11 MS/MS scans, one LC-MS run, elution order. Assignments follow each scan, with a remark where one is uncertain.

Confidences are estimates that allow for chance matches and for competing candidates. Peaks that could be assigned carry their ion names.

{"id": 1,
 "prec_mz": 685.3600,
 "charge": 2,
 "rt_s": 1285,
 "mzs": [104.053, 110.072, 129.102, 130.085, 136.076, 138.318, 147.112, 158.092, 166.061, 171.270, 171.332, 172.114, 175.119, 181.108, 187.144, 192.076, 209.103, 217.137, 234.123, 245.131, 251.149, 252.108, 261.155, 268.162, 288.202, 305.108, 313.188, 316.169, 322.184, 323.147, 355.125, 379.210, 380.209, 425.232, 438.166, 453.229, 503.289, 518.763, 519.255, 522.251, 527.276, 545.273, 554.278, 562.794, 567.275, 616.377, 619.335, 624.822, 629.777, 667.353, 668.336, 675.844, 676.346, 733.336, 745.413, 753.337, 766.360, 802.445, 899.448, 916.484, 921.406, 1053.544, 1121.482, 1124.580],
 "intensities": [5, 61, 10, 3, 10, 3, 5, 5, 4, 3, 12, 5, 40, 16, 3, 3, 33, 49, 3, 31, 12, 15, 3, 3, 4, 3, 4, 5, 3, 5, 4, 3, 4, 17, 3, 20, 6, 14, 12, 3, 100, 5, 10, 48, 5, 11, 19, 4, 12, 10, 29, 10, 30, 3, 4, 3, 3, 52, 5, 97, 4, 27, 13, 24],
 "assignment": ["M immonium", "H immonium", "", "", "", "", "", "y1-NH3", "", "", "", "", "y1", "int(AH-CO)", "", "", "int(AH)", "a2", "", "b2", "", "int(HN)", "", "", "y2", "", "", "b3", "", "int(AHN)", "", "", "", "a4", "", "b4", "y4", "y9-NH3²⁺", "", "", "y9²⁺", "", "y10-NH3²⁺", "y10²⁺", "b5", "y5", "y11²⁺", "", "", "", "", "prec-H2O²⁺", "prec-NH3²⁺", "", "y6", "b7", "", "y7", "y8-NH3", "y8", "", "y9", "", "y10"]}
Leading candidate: MLAHNGEINTLR with an M+1 precursor, probability 99%
Modified residues: none; Bond coverage: 10 of 11; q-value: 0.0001; Organism: Psylliodes chrysocephalus

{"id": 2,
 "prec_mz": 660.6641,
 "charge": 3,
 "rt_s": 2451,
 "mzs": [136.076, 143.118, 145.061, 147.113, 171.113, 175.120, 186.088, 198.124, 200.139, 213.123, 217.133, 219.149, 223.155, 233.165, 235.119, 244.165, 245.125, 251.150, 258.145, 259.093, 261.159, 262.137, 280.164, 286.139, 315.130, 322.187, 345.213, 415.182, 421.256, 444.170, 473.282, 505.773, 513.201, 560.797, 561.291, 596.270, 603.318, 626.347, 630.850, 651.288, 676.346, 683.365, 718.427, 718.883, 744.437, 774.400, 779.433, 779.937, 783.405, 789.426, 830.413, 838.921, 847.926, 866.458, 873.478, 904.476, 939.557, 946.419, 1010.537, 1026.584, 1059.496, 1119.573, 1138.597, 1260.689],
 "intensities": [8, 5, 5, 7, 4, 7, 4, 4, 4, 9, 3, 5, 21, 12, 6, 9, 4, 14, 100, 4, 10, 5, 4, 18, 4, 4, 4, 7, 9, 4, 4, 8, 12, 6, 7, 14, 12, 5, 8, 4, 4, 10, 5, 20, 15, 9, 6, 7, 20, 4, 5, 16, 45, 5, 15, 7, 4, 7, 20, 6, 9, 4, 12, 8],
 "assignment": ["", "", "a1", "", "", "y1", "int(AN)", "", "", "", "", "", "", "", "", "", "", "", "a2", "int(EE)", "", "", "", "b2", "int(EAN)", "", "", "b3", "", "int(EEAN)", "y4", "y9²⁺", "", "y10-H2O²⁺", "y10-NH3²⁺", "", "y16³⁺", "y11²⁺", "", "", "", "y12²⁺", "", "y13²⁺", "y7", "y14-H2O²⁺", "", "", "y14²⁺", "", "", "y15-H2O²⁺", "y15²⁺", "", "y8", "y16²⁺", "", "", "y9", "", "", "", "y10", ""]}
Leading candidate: [Carbamidomethyl]-DLEEANIQHEGTLANLR, probability 70%; else D[Carbamidomethyl]LEEANIQHEGTLANLR, probability 15%
Too few site-determining ions to place the modification firmly.
Organism: Psylliodes chrysocephalus

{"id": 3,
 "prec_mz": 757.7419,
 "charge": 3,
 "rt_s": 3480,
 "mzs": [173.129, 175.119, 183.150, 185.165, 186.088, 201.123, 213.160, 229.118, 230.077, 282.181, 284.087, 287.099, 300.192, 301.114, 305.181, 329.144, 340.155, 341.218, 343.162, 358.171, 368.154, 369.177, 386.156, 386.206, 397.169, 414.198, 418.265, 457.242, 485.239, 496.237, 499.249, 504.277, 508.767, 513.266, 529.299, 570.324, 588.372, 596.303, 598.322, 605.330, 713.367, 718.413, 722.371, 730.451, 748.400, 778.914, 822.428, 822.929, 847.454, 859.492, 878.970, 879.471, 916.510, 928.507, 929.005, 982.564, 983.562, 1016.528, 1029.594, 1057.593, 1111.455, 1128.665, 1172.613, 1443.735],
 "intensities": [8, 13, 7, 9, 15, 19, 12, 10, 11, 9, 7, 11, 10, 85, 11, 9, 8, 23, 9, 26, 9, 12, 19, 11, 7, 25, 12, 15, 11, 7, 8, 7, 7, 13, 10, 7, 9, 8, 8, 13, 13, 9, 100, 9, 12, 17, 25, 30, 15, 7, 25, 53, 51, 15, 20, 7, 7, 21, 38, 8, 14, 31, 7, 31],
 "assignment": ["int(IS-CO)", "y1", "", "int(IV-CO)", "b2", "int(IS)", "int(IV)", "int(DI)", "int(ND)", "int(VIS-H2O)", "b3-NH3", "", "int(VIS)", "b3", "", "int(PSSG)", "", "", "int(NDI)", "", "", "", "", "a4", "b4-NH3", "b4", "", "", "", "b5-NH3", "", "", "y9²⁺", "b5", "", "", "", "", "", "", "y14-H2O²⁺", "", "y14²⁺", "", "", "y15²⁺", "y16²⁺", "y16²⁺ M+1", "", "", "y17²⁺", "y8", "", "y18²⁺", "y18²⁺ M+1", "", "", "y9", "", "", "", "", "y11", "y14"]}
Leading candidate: ANDIVISLPSSGVHSNGFSLVR with an M+2 precursor, probability 99%
Modified residues: none; Bond coverage: 11 of 21; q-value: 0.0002; Organism: Psylliodes chrysocephalus

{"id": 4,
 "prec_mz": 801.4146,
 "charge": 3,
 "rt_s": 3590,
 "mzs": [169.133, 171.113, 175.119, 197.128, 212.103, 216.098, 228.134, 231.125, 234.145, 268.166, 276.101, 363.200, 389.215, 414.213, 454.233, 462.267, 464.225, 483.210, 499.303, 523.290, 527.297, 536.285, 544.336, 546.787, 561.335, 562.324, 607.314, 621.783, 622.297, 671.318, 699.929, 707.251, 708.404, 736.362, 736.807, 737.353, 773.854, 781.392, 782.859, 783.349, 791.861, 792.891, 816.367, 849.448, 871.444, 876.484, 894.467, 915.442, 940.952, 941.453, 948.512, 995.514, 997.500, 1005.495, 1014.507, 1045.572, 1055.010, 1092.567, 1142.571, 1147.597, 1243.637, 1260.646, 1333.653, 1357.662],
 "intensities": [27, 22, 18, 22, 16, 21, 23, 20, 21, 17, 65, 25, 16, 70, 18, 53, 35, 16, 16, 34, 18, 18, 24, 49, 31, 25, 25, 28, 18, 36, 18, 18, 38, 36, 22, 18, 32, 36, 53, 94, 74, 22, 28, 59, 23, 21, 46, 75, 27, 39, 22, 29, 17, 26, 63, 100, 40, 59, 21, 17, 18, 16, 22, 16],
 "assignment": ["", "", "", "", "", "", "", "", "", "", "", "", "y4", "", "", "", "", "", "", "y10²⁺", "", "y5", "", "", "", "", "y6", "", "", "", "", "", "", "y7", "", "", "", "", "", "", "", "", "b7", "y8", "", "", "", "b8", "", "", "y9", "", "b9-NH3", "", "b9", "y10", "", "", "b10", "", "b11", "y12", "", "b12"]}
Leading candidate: KSN[Deamidated]LEDQVVQTNPVLEAFGNAK, probability 65%; else KSNLEDQ[Deamidated]VVQTNPVLEAFGNAK, probability 35%
Too few site-determining ions to place the modification firmly.
Organism: Psylliodes chrysocephalus

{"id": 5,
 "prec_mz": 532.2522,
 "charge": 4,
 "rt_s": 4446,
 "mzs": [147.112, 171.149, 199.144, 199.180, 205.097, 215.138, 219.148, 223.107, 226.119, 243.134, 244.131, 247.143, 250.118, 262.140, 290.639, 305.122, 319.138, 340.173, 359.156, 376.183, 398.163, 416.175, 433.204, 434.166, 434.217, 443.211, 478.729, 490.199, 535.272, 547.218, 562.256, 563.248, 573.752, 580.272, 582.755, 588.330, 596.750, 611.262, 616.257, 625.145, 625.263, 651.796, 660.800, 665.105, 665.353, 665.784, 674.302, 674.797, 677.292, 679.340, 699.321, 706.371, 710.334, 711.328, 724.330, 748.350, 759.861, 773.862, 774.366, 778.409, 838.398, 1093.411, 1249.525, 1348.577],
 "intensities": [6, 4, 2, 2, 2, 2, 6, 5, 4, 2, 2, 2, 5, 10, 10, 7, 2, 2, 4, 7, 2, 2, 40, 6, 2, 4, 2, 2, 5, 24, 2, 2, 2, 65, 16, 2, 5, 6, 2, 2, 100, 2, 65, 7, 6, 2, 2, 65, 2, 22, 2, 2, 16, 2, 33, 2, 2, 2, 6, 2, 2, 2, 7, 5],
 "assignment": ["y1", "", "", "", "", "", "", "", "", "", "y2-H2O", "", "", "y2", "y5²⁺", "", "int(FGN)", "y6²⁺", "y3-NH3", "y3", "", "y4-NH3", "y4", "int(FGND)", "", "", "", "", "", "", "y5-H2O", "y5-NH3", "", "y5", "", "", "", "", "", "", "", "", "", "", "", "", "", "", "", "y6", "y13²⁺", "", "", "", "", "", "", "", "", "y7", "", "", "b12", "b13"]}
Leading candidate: GMALNLEPDNVGVVVFGNDK, carrying a calcium ion in place of two protons (+37.947 Da) at an undetermined site, probability 90%
Organism: Psylliodes chrysocephalus

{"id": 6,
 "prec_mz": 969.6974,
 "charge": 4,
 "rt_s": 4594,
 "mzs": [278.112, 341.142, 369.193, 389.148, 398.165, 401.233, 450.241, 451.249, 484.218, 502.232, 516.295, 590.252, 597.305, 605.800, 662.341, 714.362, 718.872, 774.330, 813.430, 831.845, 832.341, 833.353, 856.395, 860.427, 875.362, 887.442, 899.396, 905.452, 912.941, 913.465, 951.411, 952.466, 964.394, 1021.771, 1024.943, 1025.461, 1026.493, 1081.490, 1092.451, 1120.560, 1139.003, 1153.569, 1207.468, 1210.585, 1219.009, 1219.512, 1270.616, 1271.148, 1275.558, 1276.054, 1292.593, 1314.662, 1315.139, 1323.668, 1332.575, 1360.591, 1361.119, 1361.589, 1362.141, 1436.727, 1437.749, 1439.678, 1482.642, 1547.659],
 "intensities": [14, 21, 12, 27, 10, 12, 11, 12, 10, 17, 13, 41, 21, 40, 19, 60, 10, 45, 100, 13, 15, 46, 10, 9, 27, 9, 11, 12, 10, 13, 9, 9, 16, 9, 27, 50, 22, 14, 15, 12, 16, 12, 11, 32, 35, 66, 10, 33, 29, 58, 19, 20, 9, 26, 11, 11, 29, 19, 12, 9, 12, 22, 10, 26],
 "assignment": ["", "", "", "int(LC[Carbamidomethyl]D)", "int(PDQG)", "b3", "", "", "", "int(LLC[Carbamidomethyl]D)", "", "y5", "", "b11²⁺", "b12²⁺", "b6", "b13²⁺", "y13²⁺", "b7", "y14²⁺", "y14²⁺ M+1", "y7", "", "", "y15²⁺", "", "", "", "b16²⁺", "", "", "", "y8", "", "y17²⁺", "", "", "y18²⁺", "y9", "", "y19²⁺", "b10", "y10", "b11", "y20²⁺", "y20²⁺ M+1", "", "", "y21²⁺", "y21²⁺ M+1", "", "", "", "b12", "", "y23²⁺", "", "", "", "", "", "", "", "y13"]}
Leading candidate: IMRPTDVPDQGLLC[Carbamidomethyl]DLLWSDPDKDQMGWGENDR with an M+3 precursor, probability 99%
Modified residues: carbamidomethylation on C14; Bond coverage: 18 of 32; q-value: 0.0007; Organism: Psylliodes chrysocephalus

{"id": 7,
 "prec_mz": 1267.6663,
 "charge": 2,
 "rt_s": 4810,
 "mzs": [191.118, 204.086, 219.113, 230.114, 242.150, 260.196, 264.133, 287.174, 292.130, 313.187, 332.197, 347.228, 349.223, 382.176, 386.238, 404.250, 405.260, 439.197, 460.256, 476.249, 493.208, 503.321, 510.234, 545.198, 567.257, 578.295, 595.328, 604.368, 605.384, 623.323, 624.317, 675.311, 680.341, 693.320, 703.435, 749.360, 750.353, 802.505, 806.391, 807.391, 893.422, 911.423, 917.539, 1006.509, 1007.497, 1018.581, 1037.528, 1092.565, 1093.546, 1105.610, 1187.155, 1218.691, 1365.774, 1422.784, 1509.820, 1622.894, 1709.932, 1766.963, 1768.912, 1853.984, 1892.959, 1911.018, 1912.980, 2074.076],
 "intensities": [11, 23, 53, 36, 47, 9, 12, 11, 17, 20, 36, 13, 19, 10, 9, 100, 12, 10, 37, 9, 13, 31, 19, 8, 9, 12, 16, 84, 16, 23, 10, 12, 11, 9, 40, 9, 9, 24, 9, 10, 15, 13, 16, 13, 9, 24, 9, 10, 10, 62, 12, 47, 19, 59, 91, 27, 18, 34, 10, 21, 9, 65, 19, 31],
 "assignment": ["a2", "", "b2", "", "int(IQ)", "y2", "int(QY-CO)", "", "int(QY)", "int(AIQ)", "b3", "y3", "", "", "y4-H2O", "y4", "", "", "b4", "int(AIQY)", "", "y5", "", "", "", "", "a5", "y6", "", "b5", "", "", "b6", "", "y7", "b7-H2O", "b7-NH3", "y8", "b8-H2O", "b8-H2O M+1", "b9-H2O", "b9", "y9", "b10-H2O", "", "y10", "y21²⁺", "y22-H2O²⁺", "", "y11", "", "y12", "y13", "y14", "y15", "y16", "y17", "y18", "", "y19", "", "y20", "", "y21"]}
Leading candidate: FAIQYGSGSLSGFLSTDVVTVGSLK with an M+1 precursor, probability 99%
Modified residues: none; Bond coverage: 22 of 24; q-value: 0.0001; Organism: Psylliodes chrysocephalus

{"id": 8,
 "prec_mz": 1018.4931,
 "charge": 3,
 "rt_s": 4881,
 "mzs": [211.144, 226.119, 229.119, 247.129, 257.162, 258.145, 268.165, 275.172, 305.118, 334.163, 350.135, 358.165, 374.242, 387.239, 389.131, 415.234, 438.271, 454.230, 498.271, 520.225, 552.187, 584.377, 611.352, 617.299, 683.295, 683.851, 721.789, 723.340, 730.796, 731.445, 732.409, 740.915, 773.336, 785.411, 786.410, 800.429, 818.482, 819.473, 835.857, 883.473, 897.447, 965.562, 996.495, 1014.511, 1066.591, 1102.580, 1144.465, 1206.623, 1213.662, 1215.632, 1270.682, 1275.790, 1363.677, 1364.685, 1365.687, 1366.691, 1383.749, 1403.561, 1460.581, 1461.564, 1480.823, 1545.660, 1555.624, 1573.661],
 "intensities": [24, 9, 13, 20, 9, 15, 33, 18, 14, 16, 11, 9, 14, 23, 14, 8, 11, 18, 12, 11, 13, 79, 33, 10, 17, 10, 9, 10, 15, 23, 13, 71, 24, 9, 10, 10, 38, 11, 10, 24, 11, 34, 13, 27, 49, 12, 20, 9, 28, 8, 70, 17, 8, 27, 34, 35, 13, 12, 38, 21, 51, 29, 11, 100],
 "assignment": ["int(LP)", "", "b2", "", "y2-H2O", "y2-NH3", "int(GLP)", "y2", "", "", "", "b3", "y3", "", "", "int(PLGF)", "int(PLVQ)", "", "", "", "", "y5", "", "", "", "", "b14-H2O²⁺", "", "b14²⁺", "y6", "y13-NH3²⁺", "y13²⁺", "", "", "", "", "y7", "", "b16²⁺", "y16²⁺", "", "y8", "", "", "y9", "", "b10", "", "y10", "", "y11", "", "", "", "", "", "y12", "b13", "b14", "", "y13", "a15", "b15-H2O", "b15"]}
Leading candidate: LDEFC[Carbamidomethyl]GEHGVSGDGLPLGFTFSFPLVQK, probability 75%

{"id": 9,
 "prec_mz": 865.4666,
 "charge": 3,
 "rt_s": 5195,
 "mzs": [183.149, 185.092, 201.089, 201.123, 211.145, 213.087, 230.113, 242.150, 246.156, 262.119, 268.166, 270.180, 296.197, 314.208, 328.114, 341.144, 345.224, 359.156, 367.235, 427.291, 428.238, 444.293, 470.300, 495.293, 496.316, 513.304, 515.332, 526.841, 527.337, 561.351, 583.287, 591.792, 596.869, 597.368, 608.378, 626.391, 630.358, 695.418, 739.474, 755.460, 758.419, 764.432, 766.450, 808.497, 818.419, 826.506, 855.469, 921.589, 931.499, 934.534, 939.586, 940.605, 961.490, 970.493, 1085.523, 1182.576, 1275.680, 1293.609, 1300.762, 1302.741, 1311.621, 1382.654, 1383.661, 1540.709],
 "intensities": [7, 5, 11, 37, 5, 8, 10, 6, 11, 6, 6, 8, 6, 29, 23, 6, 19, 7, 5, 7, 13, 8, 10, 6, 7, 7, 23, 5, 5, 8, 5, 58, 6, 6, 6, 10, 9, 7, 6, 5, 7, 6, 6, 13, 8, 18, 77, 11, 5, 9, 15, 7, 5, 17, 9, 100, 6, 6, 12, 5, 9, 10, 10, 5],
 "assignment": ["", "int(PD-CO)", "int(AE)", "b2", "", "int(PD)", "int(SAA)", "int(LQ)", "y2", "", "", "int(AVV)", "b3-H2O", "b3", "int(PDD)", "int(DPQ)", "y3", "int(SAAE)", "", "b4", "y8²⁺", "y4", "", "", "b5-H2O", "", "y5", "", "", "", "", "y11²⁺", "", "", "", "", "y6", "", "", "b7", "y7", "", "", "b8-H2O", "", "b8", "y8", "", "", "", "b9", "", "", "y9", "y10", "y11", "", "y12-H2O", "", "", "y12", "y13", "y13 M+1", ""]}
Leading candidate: TVLLSLQALLSAAEPDDPQDAVVAR with an M+2 precursor, probability 99%
Modified residues: none; Bond coverage: 18 of 24; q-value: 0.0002; Organism: Psylliodes chrysocephalus

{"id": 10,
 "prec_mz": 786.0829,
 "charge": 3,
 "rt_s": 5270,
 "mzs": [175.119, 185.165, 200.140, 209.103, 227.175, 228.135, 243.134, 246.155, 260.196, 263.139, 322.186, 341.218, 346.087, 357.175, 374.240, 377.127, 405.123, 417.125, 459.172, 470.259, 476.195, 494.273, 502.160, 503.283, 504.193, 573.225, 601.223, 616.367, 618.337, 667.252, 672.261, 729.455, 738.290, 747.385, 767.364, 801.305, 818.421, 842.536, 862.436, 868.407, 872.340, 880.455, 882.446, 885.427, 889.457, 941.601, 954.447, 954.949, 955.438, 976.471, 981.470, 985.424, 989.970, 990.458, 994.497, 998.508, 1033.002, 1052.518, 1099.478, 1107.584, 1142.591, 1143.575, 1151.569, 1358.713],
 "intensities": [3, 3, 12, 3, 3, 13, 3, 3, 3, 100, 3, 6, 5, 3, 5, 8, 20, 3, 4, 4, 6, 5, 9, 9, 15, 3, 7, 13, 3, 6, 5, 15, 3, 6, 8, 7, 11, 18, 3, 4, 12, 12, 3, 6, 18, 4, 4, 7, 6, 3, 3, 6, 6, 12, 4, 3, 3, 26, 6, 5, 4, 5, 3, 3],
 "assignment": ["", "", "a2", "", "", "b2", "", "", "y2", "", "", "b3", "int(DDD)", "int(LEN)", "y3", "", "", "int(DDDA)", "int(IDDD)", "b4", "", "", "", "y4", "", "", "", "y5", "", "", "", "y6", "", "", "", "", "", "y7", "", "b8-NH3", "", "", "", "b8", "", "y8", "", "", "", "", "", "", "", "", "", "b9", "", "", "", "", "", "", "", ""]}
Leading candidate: NLLENSDVIDDDAVLLLENLK with an M+1 precursor, probability 99%
Modified residues: none; Bond coverage: 12 of 20; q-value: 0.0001; Organism: Psylliodes chrysocephalus

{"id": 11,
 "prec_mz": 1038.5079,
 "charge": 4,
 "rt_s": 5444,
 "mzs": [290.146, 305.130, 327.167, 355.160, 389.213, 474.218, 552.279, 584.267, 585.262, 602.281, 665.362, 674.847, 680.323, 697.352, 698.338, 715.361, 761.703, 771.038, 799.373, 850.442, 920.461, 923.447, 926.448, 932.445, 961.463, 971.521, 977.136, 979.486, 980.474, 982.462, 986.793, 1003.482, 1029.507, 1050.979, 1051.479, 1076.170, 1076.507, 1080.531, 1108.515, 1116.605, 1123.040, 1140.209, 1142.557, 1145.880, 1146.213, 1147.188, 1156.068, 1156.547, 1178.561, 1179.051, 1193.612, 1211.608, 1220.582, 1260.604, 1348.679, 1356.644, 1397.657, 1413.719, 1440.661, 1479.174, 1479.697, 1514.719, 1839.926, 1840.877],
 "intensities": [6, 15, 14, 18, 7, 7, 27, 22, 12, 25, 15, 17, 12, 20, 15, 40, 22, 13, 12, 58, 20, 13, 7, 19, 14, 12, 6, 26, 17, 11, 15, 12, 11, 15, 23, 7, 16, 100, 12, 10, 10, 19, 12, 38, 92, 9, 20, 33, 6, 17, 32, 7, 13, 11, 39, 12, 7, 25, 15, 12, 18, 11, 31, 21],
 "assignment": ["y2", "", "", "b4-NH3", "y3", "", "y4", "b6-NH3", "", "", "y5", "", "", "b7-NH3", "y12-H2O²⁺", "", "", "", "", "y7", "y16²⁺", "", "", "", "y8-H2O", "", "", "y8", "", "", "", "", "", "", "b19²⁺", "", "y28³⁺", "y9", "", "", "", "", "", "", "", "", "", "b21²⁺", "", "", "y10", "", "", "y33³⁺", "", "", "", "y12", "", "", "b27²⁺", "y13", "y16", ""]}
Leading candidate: NGSITQIPILTM[Oxidation]PNDDITHPIPDLTGYITEGQIYVDR + an aluminium ion in place of three protons (+23.958 Da) (site open), probability 40%

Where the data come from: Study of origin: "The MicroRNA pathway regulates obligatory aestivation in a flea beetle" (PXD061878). The specimen is from Psylliodes chrysocephalus. Sample details: material: whole body, adult females (pool of 4). The digesting enzyme was trypsin. Which instrument and fragmentation? Q Exactive and HCD.